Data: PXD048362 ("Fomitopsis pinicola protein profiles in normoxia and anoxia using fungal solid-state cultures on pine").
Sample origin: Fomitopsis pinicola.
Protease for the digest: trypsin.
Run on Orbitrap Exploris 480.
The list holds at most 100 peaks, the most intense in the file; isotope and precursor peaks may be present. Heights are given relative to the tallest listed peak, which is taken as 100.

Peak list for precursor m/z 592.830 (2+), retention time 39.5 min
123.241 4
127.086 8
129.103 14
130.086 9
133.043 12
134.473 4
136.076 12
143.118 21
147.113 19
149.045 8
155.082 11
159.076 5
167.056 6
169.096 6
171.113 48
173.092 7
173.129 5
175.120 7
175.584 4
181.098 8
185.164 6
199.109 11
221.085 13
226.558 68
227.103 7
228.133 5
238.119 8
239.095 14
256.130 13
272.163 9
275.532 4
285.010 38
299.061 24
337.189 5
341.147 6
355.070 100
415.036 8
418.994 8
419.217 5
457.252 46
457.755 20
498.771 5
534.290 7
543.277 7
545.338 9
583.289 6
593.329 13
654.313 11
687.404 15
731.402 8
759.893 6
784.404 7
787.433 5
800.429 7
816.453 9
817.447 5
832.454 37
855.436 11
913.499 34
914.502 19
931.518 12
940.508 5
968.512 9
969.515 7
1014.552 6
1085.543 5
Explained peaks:
  147.11 y1
  687.40 y6
  816.45 y7
  913.50 y8
  457.25 y8^2
  1014.55 y9
  171.11 b2
  272.16 b3
  129.10 y1-18
  130.09 y1-17
  498.77 y9-18^2
  534.29 y10-18^2
  143.12 a2
  341.15 int(PEN)
  654.31 int(PENIEA)
  457.76 y8^2 iso1
  914.50 y8 iso1
ID: VATPENIEAIK
Chance of being right: 0.99
Monoisotopic mass: 1183.6449 Da | Share of listed intensity explained: 33% | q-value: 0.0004 | Protein: Uncharacterized protein (FOMPIDRAFT_1035210, S8EH28)
Probably mixed in: GPTVTADTVIGR, charge 2, m/z 593.82; its peaks: b2 155.08, y1 175.12, b3 256.13, y5 545.34, y7 731.40, y8 832.45, y9 931.52